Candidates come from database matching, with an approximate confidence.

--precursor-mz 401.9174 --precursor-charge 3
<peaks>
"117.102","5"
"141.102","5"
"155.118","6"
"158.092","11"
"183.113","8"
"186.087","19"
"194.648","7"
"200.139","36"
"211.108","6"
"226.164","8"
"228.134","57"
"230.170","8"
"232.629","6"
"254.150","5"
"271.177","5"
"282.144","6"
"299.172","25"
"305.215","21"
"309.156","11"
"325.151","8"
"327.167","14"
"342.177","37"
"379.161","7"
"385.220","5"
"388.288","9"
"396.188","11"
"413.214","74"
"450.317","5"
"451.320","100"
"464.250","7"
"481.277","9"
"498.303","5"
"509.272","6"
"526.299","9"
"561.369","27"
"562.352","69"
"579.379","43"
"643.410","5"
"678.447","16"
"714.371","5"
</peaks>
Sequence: NLNAIVQK[TMTpro]
Estimated confidence: 99%
Calculated mass: 1202.7308 Da
Explained intensity: 82%
Backbone bonds with an ion: 6 of 7
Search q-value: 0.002
Order not shown by the fragments: N1-L2
Peak annotations:
<peaks>
"117.102","5" (n/a)
"141.102","5" (n/a)
"155.118","6" (n/a)
"158.092","11" (int. NA-CO)
"183.113","8" (n/a)
"186.087","19" (int. NA)
"194.648","7" (n/a)
"200.139","36" (a2)
"211.108","6" (b2-NH3)
"226.164","8" (y1^2)
"228.134","57" (b2)
"230.170","8" (n/a)
"232.629","6" (n/a)
"254.150","5" (n/a)
"271.177","5" (n/a)
"282.144","6" (n/a)
"299.172","25" (int. LNA)
"305.215","21" (intact tag)
"309.156","11" (n/a)
"325.151","8" (b3-NH3)
"327.167","14" (n/a)
"342.177","37" (b3)
"379.161","7" (n/a)
"385.220","5" (a4)
"388.288","9" (n/a)
"396.188","11" (b4-NH3)
"413.214","74" (b4)
"450.317","5" (n/a)
"451.320","100" (y1)
"464.250","7" (n/a)
"481.277","9" (n/a)
"498.303","5" (a5)
"509.272","6" (b5-NH3)
"526.299","9" (b5)
"561.369","27" (y2-H2O)
"562.352","69" (y2-NH3)
"579.379","43" (y2)
"643.410","5" (n/a)
"678.447","16" (y3)
"714.371","5" (n/a)
</peaks>

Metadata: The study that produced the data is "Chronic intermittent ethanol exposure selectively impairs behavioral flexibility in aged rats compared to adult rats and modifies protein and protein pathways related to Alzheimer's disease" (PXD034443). The sample was sourced from Rattus norvegicus. The sample: material: hippocampus; time: young adult (8 weeks old at start); tmt mix: ethanol gavage and water gavage rats; fraction: 2. For digestion, trypsin was used. Tandem mass spectra were obtained on Q Exactive HF.